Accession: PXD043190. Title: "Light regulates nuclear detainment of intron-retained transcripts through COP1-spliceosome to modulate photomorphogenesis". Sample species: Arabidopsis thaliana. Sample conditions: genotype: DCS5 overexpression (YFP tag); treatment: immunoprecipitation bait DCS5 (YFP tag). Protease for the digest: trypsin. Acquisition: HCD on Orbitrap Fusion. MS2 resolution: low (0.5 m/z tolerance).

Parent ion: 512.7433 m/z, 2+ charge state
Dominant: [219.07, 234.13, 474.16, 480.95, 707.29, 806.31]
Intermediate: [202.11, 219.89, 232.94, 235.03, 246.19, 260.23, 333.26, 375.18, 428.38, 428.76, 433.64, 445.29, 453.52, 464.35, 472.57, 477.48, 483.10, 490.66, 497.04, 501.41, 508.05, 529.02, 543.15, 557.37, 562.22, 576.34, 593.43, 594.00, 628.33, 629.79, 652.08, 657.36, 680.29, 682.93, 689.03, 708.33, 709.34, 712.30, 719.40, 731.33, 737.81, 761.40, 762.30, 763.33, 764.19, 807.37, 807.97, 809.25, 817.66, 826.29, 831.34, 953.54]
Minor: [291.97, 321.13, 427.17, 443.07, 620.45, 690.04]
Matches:
1) AM[Oxidation]VNEMVSK	99%
Modifications: oxidation on M2 | Molecular formula: C41H73N11O15S2 | Mass error: -0.8 ppm | Explained intensity: 49% | Backbone bonds with an ion: 7 of 8 | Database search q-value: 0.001 | Protein's organism: Arabidopsis thaliana | Measured neutral mass: 1023.472 Da
Fragment annotation: y(2) at 234.13, y(3) at 333.26, y(4) at 464.35, y(5) at 593.43, y(6) at 707.29, y(7) at 806.31, y(8) at 953.54, y(8)^2 at 477.48, b(2) at 219.07, y(5)-17 at 576.34, b(5)-18 at 543.15, a(7) at 763.33, y(6) isotope at 708.33, y(7) isotope at 807.37